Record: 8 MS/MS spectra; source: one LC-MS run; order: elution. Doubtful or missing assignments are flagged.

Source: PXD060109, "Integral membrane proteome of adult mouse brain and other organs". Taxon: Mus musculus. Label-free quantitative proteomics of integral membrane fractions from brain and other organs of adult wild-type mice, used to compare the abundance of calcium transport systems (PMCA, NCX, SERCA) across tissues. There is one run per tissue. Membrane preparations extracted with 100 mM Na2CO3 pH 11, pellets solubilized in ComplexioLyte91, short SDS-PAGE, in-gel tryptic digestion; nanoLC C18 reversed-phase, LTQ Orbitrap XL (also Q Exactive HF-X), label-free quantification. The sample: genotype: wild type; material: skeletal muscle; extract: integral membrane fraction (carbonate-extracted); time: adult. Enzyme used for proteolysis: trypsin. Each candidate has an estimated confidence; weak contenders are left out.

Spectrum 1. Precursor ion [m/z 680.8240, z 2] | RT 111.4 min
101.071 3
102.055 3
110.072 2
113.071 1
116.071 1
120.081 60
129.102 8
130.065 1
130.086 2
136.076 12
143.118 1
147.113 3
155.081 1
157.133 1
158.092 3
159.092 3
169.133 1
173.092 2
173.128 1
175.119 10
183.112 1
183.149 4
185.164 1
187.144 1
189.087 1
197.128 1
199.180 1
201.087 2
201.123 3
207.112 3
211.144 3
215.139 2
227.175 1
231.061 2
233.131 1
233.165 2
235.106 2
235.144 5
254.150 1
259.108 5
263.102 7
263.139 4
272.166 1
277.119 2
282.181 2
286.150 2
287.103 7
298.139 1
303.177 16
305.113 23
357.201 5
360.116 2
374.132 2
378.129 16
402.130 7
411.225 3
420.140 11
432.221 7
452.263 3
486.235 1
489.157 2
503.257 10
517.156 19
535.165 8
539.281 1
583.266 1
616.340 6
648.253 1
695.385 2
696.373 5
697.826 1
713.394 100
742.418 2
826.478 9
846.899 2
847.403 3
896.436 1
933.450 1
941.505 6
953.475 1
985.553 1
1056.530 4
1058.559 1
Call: (+27.99)-EFDDLPLAEQR
Reliability: 0.75
Other possibilities: -
Matched peaks: 101.071 imm(Q), 102.055 imm(E), 120.081 imm(F), 158.092 y1-NH3, 173.092 AE-CO internal, 175.119 y1, 183.149 LP-CO internal, 201.087 AE internal, 211.144 LP internal, 231.061 DD internal, 235.106 FD-CO internal, 263.102 FD internal, 277.119 a2, 282.181 PLA internal, 286.150 y2-NH3, 287.103 b2-H2O, 303.177 y2, 305.113 b2, 357.201 y6++, 378.129 FDD internal, 402.130 b3-H2O, 411.225 PLAE internal, 420.140 b3, 432.221 y3, 486.235 y4-NH3, 503.257 y4, 517.156 b4-H2O, 535.165 b4, 539.281 PLAEQ internal, 616.340 y5, 648.253 b5, 695.385 y6-H2O, 696.373 y6-NH3, 713.394 y6, 826.478 y7, 941.505 y8, 1056.530 y9

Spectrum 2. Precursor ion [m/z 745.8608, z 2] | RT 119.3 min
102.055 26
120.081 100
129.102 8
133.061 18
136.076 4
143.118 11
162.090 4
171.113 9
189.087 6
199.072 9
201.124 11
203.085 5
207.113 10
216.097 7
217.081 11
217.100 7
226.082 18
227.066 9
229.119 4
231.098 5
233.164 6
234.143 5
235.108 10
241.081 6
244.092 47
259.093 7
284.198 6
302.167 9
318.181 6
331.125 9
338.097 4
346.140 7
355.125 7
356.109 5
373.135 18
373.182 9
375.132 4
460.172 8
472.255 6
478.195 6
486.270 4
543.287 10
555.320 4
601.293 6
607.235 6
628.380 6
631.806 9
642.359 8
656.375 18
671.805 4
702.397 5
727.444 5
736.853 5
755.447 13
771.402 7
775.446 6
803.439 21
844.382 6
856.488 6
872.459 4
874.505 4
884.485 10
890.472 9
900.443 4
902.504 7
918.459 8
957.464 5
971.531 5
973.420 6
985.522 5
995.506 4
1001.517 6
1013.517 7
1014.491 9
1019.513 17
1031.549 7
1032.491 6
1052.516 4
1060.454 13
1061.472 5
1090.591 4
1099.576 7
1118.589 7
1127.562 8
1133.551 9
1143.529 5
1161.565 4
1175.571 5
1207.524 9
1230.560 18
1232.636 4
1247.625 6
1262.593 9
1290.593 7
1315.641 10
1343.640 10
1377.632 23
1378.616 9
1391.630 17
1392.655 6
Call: IGIFSENEEVTD(-18.01)R
Reliability: 0.50
Other possibilities: IGIFSENEEVT(-18.01)DR (0.20)
Matched peaks, assuming the first: 102.055 imm(E), 120.081 imm(F), 143.118 a2, 171.113 b2, 284.198 b3, 318.181 GIF internal, 331.125 SEN internal, 355.125 ENE-H2O internal, 373.135 ENE internal, 373.182 y3, 460.172 SENE internal, 472.255 y4, 478.195 FSEN internal, 601.293 y5, 736.853 p-H2O++, 844.382 y7, 973.420 y8, 1060.454 y9, 1207.524 y10, 1377.632 y12

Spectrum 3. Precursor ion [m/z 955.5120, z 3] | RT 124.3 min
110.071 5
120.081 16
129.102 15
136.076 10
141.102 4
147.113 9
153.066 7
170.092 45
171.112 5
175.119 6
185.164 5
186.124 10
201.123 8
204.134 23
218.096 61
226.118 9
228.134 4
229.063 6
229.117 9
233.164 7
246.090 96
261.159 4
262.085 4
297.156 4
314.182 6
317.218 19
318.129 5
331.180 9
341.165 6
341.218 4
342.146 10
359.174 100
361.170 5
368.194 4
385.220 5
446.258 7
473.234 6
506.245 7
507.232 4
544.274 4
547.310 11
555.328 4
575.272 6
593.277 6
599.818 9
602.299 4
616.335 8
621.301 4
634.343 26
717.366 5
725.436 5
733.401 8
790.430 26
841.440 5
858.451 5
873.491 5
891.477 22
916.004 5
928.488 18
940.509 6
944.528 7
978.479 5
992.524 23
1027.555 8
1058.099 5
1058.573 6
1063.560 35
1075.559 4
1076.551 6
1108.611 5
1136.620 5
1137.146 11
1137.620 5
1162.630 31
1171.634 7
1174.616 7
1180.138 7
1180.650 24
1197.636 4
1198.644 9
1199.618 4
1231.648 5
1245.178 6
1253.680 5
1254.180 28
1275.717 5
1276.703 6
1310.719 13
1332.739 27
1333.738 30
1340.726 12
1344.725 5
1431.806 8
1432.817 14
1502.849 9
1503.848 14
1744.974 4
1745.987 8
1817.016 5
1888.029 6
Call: NMLFSGTNIAAGK(+57.02)AVGIVATTGVSTEIGK
Reliability: 0.70
Other possibilities: -
Matched peaks: 120.081 imm(F), 129.102 y1-H2O, 147.113 y1, 171.112 AV internal, 186.124 y2-H2O, 204.134 y2, 218.096 a2, 228.134 NI internal, 229.063 b2-NH3, 233.164 LF-CO internal, 246.090 b2, 261.159 LF internal, 314.182 AGK(+57.02) internal, 317.218 y3, 318.129 STE internal, 331.180 a3, 341.165 b3-H2O, 341.218 AVGI internal, 342.146 b3-NH3, 359.174 b3, 385.220 AAGK(+57.02) internal, 446.258 y4, 506.245 b4, 547.310 y5, 575.272 b5-H2O, 593.277 b5, 616.335 y6-H2O, 634.343 y6, 717.366 b14++, 733.401 y7, 790.430 y8, 891.477 y9, 928.488 b19-NH3++, 978.479 b9, 992.524 y10, 1063.560 y11, 1136.620 y24++, 1162.630 y12, 1171.634 y25-NH3++, 1180.138 y25++, 1245.178 y26-NH3++, 1253.680 y26++, 1275.717 y13, 1332.739 y14, 1333.738 y14 isotope, 1431.806 y15, 1432.817 y15 isotope, 1502.849 y16, 1503.848 y16 isotope, 1744.974 y18, 1745.987 y18 isotope

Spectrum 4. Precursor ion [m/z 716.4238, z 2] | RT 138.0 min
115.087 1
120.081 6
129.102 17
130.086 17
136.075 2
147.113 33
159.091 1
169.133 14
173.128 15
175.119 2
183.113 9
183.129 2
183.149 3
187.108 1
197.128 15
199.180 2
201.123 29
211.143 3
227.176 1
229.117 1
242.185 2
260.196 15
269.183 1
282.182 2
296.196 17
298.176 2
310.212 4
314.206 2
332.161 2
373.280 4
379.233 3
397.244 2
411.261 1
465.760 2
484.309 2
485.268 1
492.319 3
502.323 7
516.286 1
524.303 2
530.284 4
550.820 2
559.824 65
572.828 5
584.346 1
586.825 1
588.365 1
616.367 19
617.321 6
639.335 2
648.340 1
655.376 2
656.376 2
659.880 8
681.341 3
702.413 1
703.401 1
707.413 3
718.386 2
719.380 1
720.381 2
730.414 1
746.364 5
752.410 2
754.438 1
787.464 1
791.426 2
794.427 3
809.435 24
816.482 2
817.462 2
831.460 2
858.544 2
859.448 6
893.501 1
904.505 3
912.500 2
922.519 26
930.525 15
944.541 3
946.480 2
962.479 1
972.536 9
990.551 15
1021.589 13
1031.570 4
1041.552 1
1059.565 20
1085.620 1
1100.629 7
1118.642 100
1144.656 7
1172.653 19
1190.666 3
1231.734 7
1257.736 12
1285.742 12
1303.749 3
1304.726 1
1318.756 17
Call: ISLPVIGLDELLK + a sodium ion in place of a proton (+21.982 Da) (site open)
Reliability: 0.90
Other possibilities: -
Source protein: Sarcoplasmic/endoplasmic reticulum calcium ATPase 1 (Atp2a1, Q8R429)
Matched peaks: 129.102 y1-H2O, 130.086 y1-NH3, 147.113 y1, 169.133 PV-CO internal, 173.128 a2, 183.113 b2-H2O, 183.149 LP-CO internal, 197.128 PV internal, 199.180 LL-CO internal, 201.123 b2, 211.143 LP internal, 227.176 LL internal, 242.185 y2-H2O, 260.196 y2, 296.196 b3-H2O, 298.176 SLP internal, 310.212 LPV internal, 314.206 b3, 373.280 y3, 397.244 SLPV internal, 411.261 b4, 484.309 y4-H2O, 492.319 b5-H2O, 502.323 y4, 550.820 y10-H2O++, 559.824 y10++, 616.367 y11++, 617.321 PVIGLD(+21.98) internal, 639.335 y5, 659.880 y12++, 707.413 p-H2O++, 752.410 y6, 791.426 y7-H2O, 809.435 y7, 904.505 y8-H2O, 922.519 y8, 930.525 b9, 1021.589 y9, 1031.570 a10, 1041.552 b10-H2O, 1059.565 b10, 1100.629 y10-H2O, 1118.642 y10, 1144.656 a11, 1172.653 b11, 1231.734 y11, 1257.736 a12, 1285.742 b12, 1318.756 y12

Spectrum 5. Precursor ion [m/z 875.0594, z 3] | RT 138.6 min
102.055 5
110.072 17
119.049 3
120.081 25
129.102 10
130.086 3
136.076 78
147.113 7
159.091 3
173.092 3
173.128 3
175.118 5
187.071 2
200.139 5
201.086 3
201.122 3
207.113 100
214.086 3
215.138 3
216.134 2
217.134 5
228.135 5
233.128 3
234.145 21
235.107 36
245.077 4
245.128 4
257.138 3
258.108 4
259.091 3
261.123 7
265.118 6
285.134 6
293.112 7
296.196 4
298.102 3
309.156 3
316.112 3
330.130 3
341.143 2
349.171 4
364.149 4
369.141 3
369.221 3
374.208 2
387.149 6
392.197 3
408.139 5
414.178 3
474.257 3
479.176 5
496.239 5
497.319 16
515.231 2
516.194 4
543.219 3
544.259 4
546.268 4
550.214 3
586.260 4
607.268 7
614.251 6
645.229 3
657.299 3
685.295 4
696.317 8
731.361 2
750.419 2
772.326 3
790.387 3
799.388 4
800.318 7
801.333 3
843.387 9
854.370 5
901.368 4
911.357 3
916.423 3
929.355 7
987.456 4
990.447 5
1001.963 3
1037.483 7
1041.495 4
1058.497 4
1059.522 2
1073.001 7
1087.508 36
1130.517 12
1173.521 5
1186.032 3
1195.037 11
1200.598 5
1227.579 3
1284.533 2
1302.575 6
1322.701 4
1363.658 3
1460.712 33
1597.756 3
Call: AYEDAAEEFHPYIPFFAT(+27.99)FDSK
Reliability: 0.90
Other possibilities: -
Modifications: formylation on T18 | Calculated monoisotopic mass: 2622.1591 Da | Intensity explained: 77% | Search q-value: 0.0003 | Source protein: Calsequestrin-1 (Casq1, O09165)
Matched peaks: 102.055 imm(E), 110.072 imm(H), 120.081 imm(F), 129.102 y1-H2O, 130.086 y1-NH3, 136.076 imm(Y), 147.113 y1, 173.092 AE-CO internal, 187.071 DA internal, 201.086 AE internal, 207.113 a2, 216.134 y2-H2O, 217.134 PF-CO internal, 233.128 PY-CO internal, 234.145 y2, 235.107 b2, 245.077 ED internal, 245.128 PF internal, 257.138 FH-CO internal, 258.108 DAA internal, 259.091 EE internal, 261.123 PY internal, 265.118 YE-CO internal, 285.134 FH internal, 293.112 YE internal, 298.102 EDA-H2O internal, 316.112 EDA internal, 330.130 AEE internal, 349.171 y3, 364.149 b3, 374.208 PYI internal, 387.149 EDAA internal, 392.197 PFF internal, 408.139 YED internal, 414.178 EFH internal, 479.176 b4, 496.239 y4, 543.219 EEFH internal, 544.259 y9++, 550.214 b5, 607.268 y5-H2O, 696.317 y6, 790.387 y13-H2O++, 799.388 y13++, 843.387 y7, 990.447 y8, 1001.963 y16++, 1037.483 y17++, 1073.001 y18++, 1087.508 y9, 1130.517 y19++, 1186.032 y20-H2O++, 1195.037 y20++, 1200.598 y10, 1363.658 y11, 1460.712 y12, 1597.756 y13

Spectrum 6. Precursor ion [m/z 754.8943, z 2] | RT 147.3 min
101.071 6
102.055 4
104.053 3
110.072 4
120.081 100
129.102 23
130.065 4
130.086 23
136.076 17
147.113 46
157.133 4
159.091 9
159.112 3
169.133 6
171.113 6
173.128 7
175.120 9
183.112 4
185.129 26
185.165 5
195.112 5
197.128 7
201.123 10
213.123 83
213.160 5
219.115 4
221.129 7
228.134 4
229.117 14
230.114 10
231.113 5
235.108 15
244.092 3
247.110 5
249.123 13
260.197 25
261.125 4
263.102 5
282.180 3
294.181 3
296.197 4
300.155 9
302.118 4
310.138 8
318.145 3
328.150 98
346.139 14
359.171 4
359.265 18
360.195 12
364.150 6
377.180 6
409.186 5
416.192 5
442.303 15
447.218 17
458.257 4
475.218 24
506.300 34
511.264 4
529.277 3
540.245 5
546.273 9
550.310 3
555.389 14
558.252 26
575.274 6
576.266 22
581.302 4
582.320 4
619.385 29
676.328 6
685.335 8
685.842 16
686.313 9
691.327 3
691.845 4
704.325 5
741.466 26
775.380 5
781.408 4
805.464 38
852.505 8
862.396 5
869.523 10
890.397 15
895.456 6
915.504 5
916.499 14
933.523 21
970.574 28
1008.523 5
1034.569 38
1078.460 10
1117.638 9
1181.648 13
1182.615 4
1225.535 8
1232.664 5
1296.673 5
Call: (+27.99)-ALDFTQWLM(+15.99)VLK
Reliability: 0.90
Other possibilities: -
Modifications: formylation on the N-terminus and oxidation on M9 | Calculated monoisotopic mass: 1507.7745 Da | Intensity explained: 81% | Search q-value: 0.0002 | Source protein: Sarcoplasmic/endoplasmic reticulum calcium ATPase 1 (Atp2a1, Q8R429)
Matched peaks: 101.071 imm(Q), 104.053 imm(M), 120.081 imm(F), 129.102 y1-H2O, 130.086 y1-NH3, 147.113 y1, 159.091 imm(W), 185.129 a2, 185.165 VL-CO internal, 195.112 b2-H2O, 201.123 LD-CO internal, 213.123 b2, 213.160 VL internal, 219.115 M(+15.99)V-CO internal, 221.129 FT-CO internal, 229.117 LD internal, 230.114 TQ internal, 231.113 FT-H2O internal, 235.108 DF-CO internal, 247.110 M(+15.99)V internal, 249.123 FT internal, 260.197 y2, 261.125 LM(+15.99) internal, 263.102 DF internal, 300.155 a3, 310.138 b3-H2O, 328.150 b3, 346.139 DFT-H2O internal, 359.171 FTQ-H2O internal, 359.265 y3, 360.195 LM(+15.99)V internal, 364.150 DFT internal, 377.180 FTQ internal, 416.192 TQW internal, 442.303 y4-CH4SO, 475.218 b4, 506.300 y4, 529.277 TQWL internal, 546.273 WLM(+15.99)V internal, 555.389 y5-CH4SO, 558.252 b5-H2O, 576.266 b5, 582.320 y9-H2O++, 619.385 y5, 676.328 a6, 686.313 b6-H2O, 704.325 b6, 741.466 y6-CH4SO, 805.464 y6, 869.523 y7-CH4SO, 890.397 b7, 916.499 y7-NH3, 933.523 y7, 970.574 y8-CH4SO, 1034.569 y8, 1117.638 y9-CH4SO, 1181.648 y9, 1232.664 y10-CH4SO, 1296.673 y10

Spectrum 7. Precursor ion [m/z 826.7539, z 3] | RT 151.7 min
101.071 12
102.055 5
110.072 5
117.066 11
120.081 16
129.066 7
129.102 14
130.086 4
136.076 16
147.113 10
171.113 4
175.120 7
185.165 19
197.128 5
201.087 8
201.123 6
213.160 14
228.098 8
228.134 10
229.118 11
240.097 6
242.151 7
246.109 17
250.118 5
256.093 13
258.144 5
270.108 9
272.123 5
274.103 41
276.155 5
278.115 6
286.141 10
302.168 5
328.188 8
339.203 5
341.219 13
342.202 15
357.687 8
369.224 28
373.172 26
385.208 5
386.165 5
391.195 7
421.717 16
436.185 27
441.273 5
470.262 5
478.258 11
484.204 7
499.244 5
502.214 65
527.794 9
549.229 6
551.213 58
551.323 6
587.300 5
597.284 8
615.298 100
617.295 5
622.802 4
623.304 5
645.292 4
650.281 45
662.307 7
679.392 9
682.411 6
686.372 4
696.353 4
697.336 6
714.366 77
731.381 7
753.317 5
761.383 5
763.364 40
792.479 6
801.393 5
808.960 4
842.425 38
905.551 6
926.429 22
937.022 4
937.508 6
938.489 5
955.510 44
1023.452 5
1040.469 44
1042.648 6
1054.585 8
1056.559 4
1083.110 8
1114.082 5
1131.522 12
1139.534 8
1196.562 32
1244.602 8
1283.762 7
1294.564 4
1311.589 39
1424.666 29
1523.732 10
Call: SE(+57.02)VELVQIVIDGVNYLVDC(+57.02)EK
Reliability: 0.50
Other possibilities: (+57.02)-SEVELVQIVIDGVNYLVDC(+57.02)EK (0.20)
Matched peaks, assuming the first: 101.071 imm(Q), 102.055 imm(E), 129.102 y1-H2O, 130.086 y1-NH3, 136.076 imm(Y), 147.113 y1, 185.165 LV-CO internal, 201.123 VE-CO internal, 213.160 LV internal, 228.134 VQ internal, 229.118 VE internal, 242.151 QI internal, 246.109 a2, 250.118 NY-CO internal, 256.093 b2-H2O, 258.144 y2-H2O, 272.123 DGV internal, 274.103 b2, 276.155 y2, 278.115 NY internal, 286.141 E(+57.02)V internal, 328.188 VID internal, 341.219 LVQ internal, 342.202 VEL internal, 373.172 b3, 385.208 VIDG internal, 386.165 DGVN internal, 391.195 NYL internal, 436.185 y3, 441.273 VELV internal, 470.262 ELVQ internal, 484.204 b4-H2O, 502.214 b4, 551.213 y4, 587.300 a5, 597.284 b5-H2O, 615.298 b5, 650.281 y5, 686.372 a6, 696.353 b6-H2O, 714.366 b6, 763.364 y6, 842.425 b7, 926.429 y7, 938.489 b8-NH3, 955.510 b8, 1023.452 y8-NH3, 1040.469 y8, 1054.585 b9, 1139.534 y9, 1196.562 y10, 1294.564 y11-NH3, 1311.589 y11, 1424.666 y12, 1523.732 y13

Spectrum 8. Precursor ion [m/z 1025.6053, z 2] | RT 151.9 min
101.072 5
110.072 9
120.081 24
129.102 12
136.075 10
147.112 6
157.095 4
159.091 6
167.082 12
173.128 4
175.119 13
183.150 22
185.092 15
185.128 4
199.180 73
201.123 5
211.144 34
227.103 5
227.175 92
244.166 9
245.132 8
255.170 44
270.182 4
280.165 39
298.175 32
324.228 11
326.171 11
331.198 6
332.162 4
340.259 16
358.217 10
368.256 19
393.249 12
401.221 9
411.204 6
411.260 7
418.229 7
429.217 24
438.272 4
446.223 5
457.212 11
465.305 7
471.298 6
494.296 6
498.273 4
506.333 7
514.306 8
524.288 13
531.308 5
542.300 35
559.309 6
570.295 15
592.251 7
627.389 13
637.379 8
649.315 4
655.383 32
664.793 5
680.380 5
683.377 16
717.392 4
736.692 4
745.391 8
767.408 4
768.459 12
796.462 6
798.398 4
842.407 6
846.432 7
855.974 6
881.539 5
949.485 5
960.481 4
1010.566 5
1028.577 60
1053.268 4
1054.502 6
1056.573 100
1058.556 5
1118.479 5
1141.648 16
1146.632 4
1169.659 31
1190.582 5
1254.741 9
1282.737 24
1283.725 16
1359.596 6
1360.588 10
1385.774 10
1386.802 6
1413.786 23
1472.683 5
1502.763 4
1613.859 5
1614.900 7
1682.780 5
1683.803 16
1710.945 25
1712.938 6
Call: IILPSLMLLPLTWLS(+27.99)SPK
Reliability: 0.75
Other possibilities: IILPSLMLLPLT(+27.99)WLSSPK (0.10)
Matched peaks, assuming the first: 129.102 y1-H2O, 147.112 y1, 159.091 imm(W), 199.180 a2, 227.175 b2, 244.166 y2, 280.165 LPS-H2O internal, 298.175 LPS internal, 324.228 ILP internal, 331.198 y3, 332.162 SLM internal, 340.259 b3, 358.217 LML internal, 411.260 ILPS internal, 429.217 PSLM internal, 446.223 y4, 471.298 LMLL internal, 498.273 PLTW internal, 506.333 b5-H2O, 542.300 PSLML internal, 559.309 y5, 655.383 PSLMLL internal, 745.391 y6, 768.459 b7, 846.432 y7, 855.974 y15++, 881.539 b8, 1056.573 y9, 1169.659 y10, 1282.737 y11, 1413.786 y12, 1710.945 y15